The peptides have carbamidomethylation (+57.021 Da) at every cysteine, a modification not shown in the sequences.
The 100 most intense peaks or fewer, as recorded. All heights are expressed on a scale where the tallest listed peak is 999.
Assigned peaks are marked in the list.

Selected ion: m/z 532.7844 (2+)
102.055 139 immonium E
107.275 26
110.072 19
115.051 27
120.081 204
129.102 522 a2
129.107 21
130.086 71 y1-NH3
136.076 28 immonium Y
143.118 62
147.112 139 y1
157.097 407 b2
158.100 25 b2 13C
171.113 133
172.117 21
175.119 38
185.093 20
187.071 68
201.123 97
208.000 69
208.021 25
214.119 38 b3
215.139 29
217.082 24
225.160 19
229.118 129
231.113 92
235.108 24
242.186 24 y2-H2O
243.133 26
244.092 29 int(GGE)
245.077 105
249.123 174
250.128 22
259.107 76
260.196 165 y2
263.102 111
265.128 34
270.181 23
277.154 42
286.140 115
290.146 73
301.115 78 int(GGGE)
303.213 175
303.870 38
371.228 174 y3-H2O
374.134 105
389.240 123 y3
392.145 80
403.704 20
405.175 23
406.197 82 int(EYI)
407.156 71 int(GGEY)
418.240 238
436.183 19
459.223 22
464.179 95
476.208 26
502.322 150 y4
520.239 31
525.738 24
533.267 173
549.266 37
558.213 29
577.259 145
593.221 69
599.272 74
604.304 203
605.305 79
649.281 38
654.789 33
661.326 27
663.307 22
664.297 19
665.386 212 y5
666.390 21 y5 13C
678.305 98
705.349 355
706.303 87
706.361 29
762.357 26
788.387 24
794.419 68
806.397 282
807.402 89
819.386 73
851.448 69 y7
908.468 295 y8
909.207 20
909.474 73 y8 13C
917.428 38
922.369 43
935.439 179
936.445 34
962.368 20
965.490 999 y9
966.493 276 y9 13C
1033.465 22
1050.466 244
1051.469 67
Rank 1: VGGGEYIELK
Reliability: 99%
Mods: none | Calculated mass: 1063.5550 Da | Error: -0.7 ppm | Explained intensity: 43% | Backbone bonds with an ion: 8 of 9 | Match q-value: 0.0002
Probably mixed in: LGVEFDETTADDRK, charge 3, m/z 532.59; its peaks: b2 171.113, b3 270.181, y2 303.213, y3 418.240, y4 533.267, y5 604.304, y6 705.349, y7 806.397, y8 935.439, y9 1050.466

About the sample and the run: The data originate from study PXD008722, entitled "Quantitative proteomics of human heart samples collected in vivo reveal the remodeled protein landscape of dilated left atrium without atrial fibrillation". The biological source of the sample is Homo sapiens. Enzymatic digestion was performed using trypsin. Instrument: Q Exactive (fragmentation by HCD).